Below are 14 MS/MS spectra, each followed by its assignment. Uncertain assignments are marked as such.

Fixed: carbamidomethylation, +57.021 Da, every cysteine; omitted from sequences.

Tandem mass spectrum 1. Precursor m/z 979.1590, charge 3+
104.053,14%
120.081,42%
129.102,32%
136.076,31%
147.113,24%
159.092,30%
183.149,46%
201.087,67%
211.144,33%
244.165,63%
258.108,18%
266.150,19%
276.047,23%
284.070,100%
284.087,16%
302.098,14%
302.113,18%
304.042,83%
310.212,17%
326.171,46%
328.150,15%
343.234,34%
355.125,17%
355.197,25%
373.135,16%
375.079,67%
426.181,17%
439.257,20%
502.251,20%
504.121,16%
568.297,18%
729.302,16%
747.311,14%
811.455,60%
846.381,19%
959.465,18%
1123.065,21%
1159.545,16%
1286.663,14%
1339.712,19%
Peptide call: KYFPETWIWDMVPLDLSGDGELPVK (confidence 0.60)
Identified fragments: imm M 104.053; imm F 120.081; y1-H2O 129.102; imm Y 136.076; y1 147.113; imm W 159.092; y3 343.234; y13 1339.712

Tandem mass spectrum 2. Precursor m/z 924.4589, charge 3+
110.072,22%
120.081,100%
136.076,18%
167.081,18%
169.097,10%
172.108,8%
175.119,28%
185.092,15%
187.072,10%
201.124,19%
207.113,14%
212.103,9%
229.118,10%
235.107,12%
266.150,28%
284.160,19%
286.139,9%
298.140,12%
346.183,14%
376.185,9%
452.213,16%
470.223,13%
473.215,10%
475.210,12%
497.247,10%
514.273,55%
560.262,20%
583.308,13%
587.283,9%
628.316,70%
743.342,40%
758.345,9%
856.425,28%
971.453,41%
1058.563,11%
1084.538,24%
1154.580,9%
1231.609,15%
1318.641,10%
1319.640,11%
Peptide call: GEPSVIGGGPGFVADLSFLDLDNPAGNR (confidence 0.99)
Intensity explained: 85%
Identified fragments: imm F 120.081; int PS-H2O 167.081; int PA 169.097; y1 175.119; int PS 185.092; b2 187.072; int LS 201.124; int SF-CO 207.113; int NP 212.103; int DL 229.118; int SF 235.107; int PSV-H2O 266.150; int PSV 284.160; int VAD 286.139; y3 346.183; int FLD 376.185; b5-H2O 452.213; b5 470.223; y5-NH3 497.247; y5 514.273; b6 583.308; int PGFVAD 587.283; y6 628.316; y7 743.342; y8 856.425; y9 971.453; y10 1084.538; b13 1154.580; y11 1231.609; y12 1318.641; y12 isotope 1319.640

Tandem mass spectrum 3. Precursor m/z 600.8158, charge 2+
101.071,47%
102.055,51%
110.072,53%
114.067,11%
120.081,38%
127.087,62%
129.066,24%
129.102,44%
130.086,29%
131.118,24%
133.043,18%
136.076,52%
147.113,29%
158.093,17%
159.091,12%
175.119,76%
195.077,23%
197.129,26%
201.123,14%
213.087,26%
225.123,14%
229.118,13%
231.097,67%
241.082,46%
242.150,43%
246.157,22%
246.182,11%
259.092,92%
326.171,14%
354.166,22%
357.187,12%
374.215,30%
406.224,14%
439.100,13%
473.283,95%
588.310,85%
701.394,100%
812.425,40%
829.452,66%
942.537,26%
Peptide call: EEIQLDVQAR (confidence 0.99)
Intensity explained: 65%
Identified fragments: imm Q 101.071; a1 102.055; y1-NH3 158.093; y1 175.119; int LD-CO 201.123; int LD 229.118; a2 231.097; b2-H2O 241.082; int IQ 242.150; y2 246.157; b2 259.092; b3-H2O 354.166; y3-NH3 357.187; y3 374.215; y7-H2O 2+ 406.224; y4 473.283; y5 588.310; y6 701.394; y7-NH3 812.425; y7 829.452; y8 942.537

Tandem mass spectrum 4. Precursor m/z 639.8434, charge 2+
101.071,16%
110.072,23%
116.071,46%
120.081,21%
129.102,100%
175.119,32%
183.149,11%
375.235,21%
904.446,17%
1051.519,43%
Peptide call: KVFSQQADLSR (confidence 0.90)
Intensity explained: 46%
Identified fragments: imm Q 101.071; imm F 120.081; y1 175.119; b3 375.235; b8 904.446; y9 1051.519

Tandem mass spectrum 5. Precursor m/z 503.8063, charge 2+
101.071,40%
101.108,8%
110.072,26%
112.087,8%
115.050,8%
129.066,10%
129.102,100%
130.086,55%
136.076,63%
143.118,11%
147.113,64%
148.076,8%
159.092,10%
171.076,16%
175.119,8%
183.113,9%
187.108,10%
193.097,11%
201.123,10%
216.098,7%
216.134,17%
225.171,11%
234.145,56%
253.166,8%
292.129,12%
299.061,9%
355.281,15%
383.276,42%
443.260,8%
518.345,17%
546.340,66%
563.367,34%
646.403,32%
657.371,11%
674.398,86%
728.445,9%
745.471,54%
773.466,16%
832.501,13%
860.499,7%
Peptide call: RLIYQVSK (confidence 0.99)
Intensity explained: 80%
Identified fragments: imm Q 101.071; imm K 101.108; imm R-NH3 112.087; y1-H2O 129.102; y1-NH3 130.086; imm Y 136.076; y1 147.113; int VS 187.108; y2-H2O 216.134; y2 234.145; b2-NH3 253.166; int YQ 292.129; a3 355.281; b3 383.276; y4-H2O 443.260; a4 518.345; b4 546.340; a5 646.403; b5-NH3 657.371; b5 674.398; a6 745.471; b6 773.466; a7 832.501; b7 860.499

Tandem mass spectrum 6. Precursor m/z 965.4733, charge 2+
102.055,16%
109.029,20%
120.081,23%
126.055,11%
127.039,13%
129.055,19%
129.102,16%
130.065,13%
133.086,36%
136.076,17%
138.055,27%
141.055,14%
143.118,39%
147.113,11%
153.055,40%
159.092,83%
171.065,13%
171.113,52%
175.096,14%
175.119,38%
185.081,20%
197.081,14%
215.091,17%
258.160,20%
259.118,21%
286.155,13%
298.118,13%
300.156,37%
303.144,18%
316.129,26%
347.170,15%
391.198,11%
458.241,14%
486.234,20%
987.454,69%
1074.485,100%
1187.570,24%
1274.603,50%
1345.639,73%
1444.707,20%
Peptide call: GLEWVASISPSGGSTYYR (confidence 0.99)
Intensity explained: 65%
Identified fragments: imm E 102.055; imm Y 136.076; a2 143.118; imm W 159.092; b2 171.113; y1 175.119; int WV-CO 258.160; int WV 286.155; int EW-H2O 298.118; b3 300.156; int EW 316.129; a4 458.241; b4 486.234; y9 987.454; y10 1074.485; y11 1187.570; y12 1274.603; y13 1345.639; y14 1444.707

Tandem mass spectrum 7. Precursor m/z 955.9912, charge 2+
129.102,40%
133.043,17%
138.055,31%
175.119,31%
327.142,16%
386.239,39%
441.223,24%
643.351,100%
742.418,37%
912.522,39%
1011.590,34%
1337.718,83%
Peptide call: DKGICPNDVAVVPISGNR (confidence 0.90)
Intensity explained: 69%
Identified fragments: imm C(cam) 133.043; y1 175.119; y6 643.351; y7 742.418; y9 912.522; y10 1011.590; y13 1337.718

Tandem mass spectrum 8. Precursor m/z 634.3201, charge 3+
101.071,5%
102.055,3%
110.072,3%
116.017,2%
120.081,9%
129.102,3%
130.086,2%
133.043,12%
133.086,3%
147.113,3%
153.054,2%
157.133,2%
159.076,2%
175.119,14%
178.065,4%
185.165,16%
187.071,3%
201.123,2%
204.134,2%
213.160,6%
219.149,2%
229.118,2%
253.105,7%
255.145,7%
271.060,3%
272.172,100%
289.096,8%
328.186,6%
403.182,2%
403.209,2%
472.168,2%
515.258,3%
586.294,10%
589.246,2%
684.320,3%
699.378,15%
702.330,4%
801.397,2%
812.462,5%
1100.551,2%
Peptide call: VLDASSEVCQILAQDPR (confidence 0.99)
Intensity explained: 81%
Identified fragments: imm Q 101.071; imm E 102.055; imm C(cam) 133.043; int AS 159.076; y1 175.119; a2 185.165; int DA 187.071; int LD-CO 201.123; b2 213.160; int LD 229.118; y2-NH3 255.145; y2 272.172; int CQ 289.096; b3 328.186; int SSEV 403.182; y4 515.258; y5 586.294; b7-H2O 684.320; y6 699.378; b7 702.330; b8 801.397; y7 812.462; y9 1100.551

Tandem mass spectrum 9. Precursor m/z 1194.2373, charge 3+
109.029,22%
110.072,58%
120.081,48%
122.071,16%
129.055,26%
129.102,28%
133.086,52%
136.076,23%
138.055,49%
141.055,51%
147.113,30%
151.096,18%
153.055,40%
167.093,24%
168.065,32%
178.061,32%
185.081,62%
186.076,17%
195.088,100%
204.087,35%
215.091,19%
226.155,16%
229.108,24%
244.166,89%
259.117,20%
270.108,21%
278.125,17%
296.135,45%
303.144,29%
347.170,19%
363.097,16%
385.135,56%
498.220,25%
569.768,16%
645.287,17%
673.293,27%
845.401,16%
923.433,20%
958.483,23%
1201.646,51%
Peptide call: GHTYVDIHNTIAGFSQSCDLYPGDDLFSLLPK (confidence 0.90)
Intensity explained: 55%
Identified fragments: imm H 110.072; imm F 120.081; y1-H2O 129.102; imm Y 136.076; y1 147.113; a2 167.093; b2 195.088; y2-H2O 226.155; y2 244.166; int PGD 270.108; b3-H2O 278.125; b3 296.135; int SCD 363.097; int PGDD 385.135; int PGDDL 498.220; b10 2+ 569.768; int PGDDLF 645.287; b6 673.293; b8 923.433; y11 1201.646

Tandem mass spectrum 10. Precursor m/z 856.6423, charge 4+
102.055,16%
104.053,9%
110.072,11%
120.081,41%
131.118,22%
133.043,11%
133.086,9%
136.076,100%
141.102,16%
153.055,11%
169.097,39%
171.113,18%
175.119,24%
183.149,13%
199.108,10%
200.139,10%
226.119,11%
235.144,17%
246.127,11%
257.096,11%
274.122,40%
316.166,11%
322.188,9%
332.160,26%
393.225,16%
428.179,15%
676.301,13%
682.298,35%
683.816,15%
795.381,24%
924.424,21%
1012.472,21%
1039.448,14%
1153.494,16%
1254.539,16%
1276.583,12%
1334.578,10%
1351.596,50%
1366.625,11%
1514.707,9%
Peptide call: LCMAALSHQPQEFPAYVEPTNDEICEAFR (confidence 0.90)
Intensity explained: 86%
Identified fragments: imm E 102.055; imm M 104.053; imm H 110.072; imm F 120.081; imm C(cam) 133.043; imm Y 136.076; int PA-CO 141.102; int PA 169.097; int PT-CO 171.113; y1 175.119; int PT 199.108; int QP 226.119; a2 246.127; b2 274.122; int FPA 316.166; y2 322.188; int PAY 332.160; y3 393.225; int PTND 428.179; y11 2+ 676.301; y5 682.298; b12 2+ 683.816; y6 795.381; y7 924.424; b9 1012.472; y8 1039.448; y9 1153.494; y10 1254.539; y11-NH3 1334.578; y11 1351.596; b12 1366.625

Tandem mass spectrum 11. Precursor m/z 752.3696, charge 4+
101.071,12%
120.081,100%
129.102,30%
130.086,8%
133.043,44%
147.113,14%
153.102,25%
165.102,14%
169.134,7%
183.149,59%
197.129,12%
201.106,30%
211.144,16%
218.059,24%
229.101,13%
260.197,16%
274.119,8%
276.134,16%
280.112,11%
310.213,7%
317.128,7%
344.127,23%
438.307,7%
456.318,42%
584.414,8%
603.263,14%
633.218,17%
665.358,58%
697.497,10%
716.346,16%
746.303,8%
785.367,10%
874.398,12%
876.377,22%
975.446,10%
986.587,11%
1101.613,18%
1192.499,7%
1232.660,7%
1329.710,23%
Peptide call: KTEEDLCVGCFQPIPMDSSDLKPVLK (confidence 0.99)
Intensity explained: 89%
Identified fragments: imm Q 101.071; imm F 120.081; y1-H2O 129.102; y1-NH3 130.086; imm C(cam) 133.043; y1 147.113; int PV-CO 169.134; int PI-CO 183.149; int PV 197.129; int PM-CO 201.106; int PI 211.144; int GC 218.059; int PM 229.101; y2 260.197; int FQ 276.134; int PVL 310.213; int CVG 317.128; int PMD 344.127; y4-H2O 438.307; y4 456.318; y5 584.414; b5 603.263; int PMDSSD 633.218; y12 2+ 665.358; y6 697.497; b6 716.346; b7 876.377; b8 975.446; y9 986.587; y10 1101.613; b10 1192.499; y11 1232.660; y12 1329.710

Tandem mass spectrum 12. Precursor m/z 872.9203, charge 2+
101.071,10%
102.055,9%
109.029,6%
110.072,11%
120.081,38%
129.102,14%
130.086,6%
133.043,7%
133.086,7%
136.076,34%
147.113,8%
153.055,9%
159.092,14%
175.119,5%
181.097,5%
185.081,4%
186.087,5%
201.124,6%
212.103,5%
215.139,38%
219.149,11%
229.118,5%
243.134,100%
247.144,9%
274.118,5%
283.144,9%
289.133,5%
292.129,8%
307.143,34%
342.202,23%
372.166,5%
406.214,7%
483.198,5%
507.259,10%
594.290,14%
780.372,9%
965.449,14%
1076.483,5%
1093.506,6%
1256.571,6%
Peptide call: LEVFYQGQWSTVCK (confidence 0.99)
Intensity explained: 88%
Identified fragments: imm Q 101.071; imm E 102.055; imm F 120.081; y1-H2O 129.102; y1-NH3 130.086; imm C(cam) 133.043; imm Y 136.076; y1 147.113; imm W 159.092; int QG 186.087; int TV 201.124; a2 215.139; int VF-CO 219.149; int EV 229.118; b2 243.134; int VF 247.144; int WS 274.118; y2-H2O 289.133; int YQ 292.129; y2 307.143; b3 342.202; int GQW 372.166; y3 406.214; y4 507.259; y5 594.290; y6 780.372; y8 965.449; y9-NH3 1076.483; y9 1093.506; y10 1256.571

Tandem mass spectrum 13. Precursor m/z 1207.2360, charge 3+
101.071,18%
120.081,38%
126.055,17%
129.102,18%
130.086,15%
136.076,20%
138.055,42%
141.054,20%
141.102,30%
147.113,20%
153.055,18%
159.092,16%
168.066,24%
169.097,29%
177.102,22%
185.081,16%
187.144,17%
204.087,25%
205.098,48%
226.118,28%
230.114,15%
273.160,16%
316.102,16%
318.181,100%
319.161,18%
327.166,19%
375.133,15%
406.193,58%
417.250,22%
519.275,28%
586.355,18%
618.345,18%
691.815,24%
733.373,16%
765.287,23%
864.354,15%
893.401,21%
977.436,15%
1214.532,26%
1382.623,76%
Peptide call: GFIVFNNDDWDLSTTLQTGLPAGTYCDVISGDK (confidence 0.90)
Intensity explained: 73%
Identified fragments: imm Q 101.071; imm F 120.081; y1-H2O 129.102; y1-NH3 130.086; imm Y 136.076; int PA-CO 141.102; y1 147.113; imm W 159.092; int PA 169.097; a2 177.102; b2 205.098; int PAG 226.118; int QT 230.114; b3 318.181; y3 319.161; int PAGT 327.166; int CDV 375.133; y4 406.193; b4 417.250; y5 519.275; y6 618.345; y13 2+ 691.815; y7 733.373; y8 893.401; y11 1214.532; y13 1382.623

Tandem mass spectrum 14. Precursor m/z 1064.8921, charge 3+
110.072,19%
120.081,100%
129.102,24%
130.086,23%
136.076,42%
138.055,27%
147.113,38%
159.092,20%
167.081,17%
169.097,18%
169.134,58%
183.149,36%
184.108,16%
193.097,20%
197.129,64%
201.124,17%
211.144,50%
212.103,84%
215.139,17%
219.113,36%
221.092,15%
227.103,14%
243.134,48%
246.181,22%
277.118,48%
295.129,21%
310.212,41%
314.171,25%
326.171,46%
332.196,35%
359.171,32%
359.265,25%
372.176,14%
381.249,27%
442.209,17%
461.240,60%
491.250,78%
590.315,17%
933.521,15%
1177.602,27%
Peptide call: STIGYIEELAPIVAPNFTVEDTSADSILVK (confidence 0.60)
Identified fragments: imm F 120.081; y1-H2O 129.102; y1-NH3 130.086; imm Y 136.076; y1 147.113; y2 246.181; int PIV 310.212; int ELA 314.171; int PNF 359.171; y3 359.265; int IEE 372.176; int APIV 381.249; y9 933.521; y11 1177.602

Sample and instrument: The analysed material came from Rattus norvegicus. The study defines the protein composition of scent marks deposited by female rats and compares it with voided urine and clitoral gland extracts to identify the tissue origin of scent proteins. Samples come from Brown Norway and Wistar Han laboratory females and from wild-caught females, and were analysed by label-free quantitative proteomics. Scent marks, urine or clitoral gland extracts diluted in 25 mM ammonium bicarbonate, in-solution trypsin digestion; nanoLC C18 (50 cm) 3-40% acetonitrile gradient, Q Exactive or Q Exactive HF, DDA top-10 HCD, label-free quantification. Proteins were proteolysed with trypsin.